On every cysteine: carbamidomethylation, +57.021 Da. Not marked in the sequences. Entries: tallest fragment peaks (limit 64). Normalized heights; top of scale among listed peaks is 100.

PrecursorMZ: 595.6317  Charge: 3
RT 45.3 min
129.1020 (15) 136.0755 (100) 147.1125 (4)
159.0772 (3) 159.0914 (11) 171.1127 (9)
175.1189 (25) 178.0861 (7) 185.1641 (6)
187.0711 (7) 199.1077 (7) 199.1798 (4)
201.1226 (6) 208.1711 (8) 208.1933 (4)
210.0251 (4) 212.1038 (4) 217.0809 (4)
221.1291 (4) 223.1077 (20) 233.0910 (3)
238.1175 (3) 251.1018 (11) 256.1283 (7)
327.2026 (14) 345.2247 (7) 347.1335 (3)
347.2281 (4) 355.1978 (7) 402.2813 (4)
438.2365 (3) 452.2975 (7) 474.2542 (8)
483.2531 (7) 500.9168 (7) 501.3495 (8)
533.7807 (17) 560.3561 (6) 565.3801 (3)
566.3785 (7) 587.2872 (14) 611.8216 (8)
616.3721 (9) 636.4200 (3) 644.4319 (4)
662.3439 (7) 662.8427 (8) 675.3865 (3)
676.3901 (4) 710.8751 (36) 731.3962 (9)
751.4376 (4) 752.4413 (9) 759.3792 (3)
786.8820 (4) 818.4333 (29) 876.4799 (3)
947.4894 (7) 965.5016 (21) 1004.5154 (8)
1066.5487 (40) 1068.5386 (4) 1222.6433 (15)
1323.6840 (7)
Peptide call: YSNPTGVTFSDDVVKR
Confidence in the match: 99%
Alternatives: -
Mods: none
Molecular formula: C78H121N21O27
Calculated monoisotopic mass: 1783.8741 Da
Matched intensity: 70%
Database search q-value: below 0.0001
Protein match: Aminotransferase (RAM_12395, A0A9R0NUL8)
Location: 180-195
Observed mass: 1783.873 Da
Fragment ions:
136.0755 → imm Y
159.0772 → int TG
171.1127 → int PT-28
175.1189 → y1
199.1077 → int PT
201.1226 → int VT
212.1038 → int NP
223.1077 → a2
233.0910 → b2-18
238.1175 → int PTG-18
251.1018 → b2
256.1283 → int PTG
347.1335 → b3-18
355.1978 → int PTGV
402.2813 → y3
474.2542 → y8-18^2+
483.2531 → y8^2+
501.3495 → y4
533.7807 → y9^2+
611.8216 → y11^2+
616.3721 → y5
662.3439 → y12^2+
662.8427 → y12^2+ isotope
710.8751 → y13^2+
731.3962 → y6
759.3792 → y14-17^2+
818.4333 → y7
947.4894 → y8-18
965.5016 → y8
1066.5487 → y9
1222.6433 → y11
1323.6840 → y12
Probable co-eluting peptide: RPVVIADADGNDTIAVR/3 at m/z 594.65, with y3 345.2247, b4 452.2975, b5 565.3801, b6 636.4200

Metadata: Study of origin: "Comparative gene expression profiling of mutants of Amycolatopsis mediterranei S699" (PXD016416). The sample was sourced from Amycolatopsis mediterranei S699. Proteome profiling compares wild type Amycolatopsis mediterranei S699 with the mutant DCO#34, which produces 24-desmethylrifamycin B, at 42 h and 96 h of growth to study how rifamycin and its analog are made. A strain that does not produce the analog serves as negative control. Recorded for this sample: material: cells. The proteins had been digested by trypsin. The experiment used Q Exactive as its mass spectrometer.